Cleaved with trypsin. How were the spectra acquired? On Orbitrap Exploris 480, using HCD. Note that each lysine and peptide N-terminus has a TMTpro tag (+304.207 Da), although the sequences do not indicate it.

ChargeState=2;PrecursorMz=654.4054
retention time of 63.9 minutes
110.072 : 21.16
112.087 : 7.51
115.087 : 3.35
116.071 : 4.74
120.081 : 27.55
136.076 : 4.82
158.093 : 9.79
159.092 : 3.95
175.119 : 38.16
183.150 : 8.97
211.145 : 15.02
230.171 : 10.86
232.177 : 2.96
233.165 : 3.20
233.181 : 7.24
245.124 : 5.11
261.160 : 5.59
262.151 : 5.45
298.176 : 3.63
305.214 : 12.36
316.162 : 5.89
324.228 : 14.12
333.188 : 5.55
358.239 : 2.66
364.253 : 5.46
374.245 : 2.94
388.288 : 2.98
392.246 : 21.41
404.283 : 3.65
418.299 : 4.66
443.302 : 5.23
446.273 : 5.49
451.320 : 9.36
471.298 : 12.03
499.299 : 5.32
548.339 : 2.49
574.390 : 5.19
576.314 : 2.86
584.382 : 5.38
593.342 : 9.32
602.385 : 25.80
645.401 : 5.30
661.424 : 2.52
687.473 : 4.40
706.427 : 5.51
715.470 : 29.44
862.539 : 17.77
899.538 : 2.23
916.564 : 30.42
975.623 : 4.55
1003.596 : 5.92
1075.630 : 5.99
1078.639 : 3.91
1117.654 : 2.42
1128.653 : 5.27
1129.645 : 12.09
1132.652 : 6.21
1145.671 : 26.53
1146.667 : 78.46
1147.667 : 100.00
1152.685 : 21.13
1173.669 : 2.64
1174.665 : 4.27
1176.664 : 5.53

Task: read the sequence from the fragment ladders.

The 2+ precursor ion, m/z 654.4054, has neutral mass 1306.796 Da.

y-ion series, C-terminus onward, starting at 19.018 (water plus a proton):
y1 175.119: +156.101 = R
y2 262.151: +87.032 = S
y3 333.188: +71.037 = A
y4 446.273: +113.085 = L/I
y5 593.342: +147.069 = F
y6 706.427: +113.085 = L/I
y8 916.564: +210.137 = tentatively L/I + P, order unknown
MH+ - last y ion: 391.24 = S with the terminal +304.21

b ions in order from the N-terminus, measured from a proton (1.007):
b1 392.246: +391.239 = S with the terminal +304.21
b3 602.385: +210.139 = tentatively L/I + P, order unknown
b4 715.470: +113.085 = L/I
b5 862.539: +147.069 = F
b6 975.623: +113.084 = L/I
End of the b ladder to MH+ - H2O: 314.17 = a gap (residues unknown)

What the steps support is S<gap 210.139>LFLASR; they leave the rest open. I and L are not distinguished.

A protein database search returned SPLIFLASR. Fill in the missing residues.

Gap 210.139 -> PL (210.137)
The whole peptide comes to 1306.793 Da, against 1306.796 measured.

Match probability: 99%
Fragment annotation: 112.087: immonium R-NH3; 120.081: immonium F; 158.093: y1-NH3; 175.119: y1; 245.124: y2-NH3; 262.151: y2; 305.214: tag ion; 316.162: y3-NH3; 324.228: internal PLI; 333.188: y3; 364.253: a1; 374.245: internal LIF; 392.246: b1; 446.273: y4; 471.298: internal PLIF; 574.390: a3; 576.314: y5-NH3; 584.382: internal PLIFL; 593.342: y5; 602.385: b3; 645.401: precursor-H2O++; 687.473: a4; 706.427: y6; 715.470: b4; 862.539: b5; 899.538: y8-NH3; 916.564: y8; 975.623: b6